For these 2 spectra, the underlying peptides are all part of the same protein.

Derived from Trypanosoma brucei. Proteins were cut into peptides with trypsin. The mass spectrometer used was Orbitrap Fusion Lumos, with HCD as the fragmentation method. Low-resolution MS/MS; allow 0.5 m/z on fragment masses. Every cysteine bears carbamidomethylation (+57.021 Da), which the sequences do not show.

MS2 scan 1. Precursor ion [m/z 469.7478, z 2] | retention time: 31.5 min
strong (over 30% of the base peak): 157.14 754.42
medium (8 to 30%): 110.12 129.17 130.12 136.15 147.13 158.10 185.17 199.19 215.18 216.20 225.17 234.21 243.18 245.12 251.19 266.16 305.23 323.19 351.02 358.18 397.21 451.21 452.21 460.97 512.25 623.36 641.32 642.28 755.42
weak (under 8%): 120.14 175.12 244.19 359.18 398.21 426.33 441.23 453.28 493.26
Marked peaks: [(129.17, "y1-H2O+"), (136.15, "immonium Y"), (147.13, "y1+"), (157.14, "a2+"), (185.17, "b2+"), (234.21, "y2+"), (397.21, "y3+"), (398.21, "y3+ M+1"), (460.97, "precursor-H2O++"), (512.25, "y4+"), (641.32, "y5+"), (642.28, "y5+ M+1"), (754.42, "y6+"), (755.42, "y6+ M+1")]
Top hit: AIIEDYSK (confidence 99%)

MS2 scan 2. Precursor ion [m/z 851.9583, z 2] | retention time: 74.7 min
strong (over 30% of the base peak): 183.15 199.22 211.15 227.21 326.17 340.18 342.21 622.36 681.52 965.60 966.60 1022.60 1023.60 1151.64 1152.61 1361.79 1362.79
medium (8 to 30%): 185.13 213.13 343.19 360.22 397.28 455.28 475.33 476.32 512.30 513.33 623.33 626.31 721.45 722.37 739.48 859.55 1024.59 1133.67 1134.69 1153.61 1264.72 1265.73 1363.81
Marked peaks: [(199.22, "a2+"), (227.21, "b2+"), (342.21, "b3+"), (360.22, "y3+"), (475.33, "y4+"), (622.36, "y5+"), (623.33, "y5+ M+1"), (681.52, "b6+ or y12++"), (721.45, "y6+"), (965.60, "y8+"), (966.60, "y8+ M+1"), (1022.60, "y9+"), (1023.60, "y9+ M+1"), (1133.67, "y10-H2O+"), (1134.69, "y10-H2O+ M+1"), (1151.64, "y10+"), (1152.61, "y10+ M+1"), (1264.72, "y11+"), (1361.79, "y12+"), (1362.79, "y12+ M+1")]
Top hit: LLDPLEGPFVFDNVK (confidence 99%)

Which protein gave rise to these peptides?
Uncharacterized protein (Tb08.5H5.480, Q57UJ2).